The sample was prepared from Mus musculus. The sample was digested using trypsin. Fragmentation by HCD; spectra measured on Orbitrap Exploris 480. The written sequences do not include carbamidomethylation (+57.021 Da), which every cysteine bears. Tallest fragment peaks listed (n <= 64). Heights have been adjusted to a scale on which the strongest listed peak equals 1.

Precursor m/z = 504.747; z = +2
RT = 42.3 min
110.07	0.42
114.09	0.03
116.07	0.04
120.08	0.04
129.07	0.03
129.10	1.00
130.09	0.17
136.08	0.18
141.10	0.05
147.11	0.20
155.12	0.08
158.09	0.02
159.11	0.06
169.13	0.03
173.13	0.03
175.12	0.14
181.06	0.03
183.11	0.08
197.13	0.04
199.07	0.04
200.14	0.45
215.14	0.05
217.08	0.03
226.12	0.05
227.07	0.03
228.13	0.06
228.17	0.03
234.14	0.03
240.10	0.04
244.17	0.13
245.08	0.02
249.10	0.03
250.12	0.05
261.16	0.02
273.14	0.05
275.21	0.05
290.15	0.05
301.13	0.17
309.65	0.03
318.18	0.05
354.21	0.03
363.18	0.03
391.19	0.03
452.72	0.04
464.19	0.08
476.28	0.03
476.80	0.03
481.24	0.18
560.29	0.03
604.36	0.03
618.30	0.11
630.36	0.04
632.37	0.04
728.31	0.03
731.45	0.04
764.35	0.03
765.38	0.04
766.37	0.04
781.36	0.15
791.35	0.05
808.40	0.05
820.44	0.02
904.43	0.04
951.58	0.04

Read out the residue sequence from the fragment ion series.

Taking the precursor at m/z 504.747 with its charge of 2+, we get a neutral mass of 1007.479 Da.

Reading from the C-terminal end, the y series starts at water plus a proton (19.018):
y1 147.11: +128.09 = K
y2 261.16: +114.05 = N
y3 318.18: +57.02 = G
y4 481.24: +163.06 = Y
y5 618.30: +137.06 = H
y6 781.36: +163.06 = Y
What is left from the last y ion to MH+: 227.13 = a gap consistent with A + R, or L/I + N, or Q + V

Combined: [227.13]YHYGNK. These steps give only the mass of each gap.

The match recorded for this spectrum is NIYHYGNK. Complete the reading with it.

NI accounts for the 227.13 gap (calc. 227.127).
The peptide's calculated mass is 1007.482 Da.

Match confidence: very high
Interpreted peaks: y1-H2O = 129.10, a2 = 200.14, imm H = 110.07, y1 = 147.11, y4 = 481.24, imm Y = 136.08, y1-NH3 = 130.09, y6 = 781.36, y5 = 618.30, internal YHY = 464.19, b2 = 228.13, y3 = 318.18, y6++ = 391.19, y5++ = 309.65, y2 = 261.16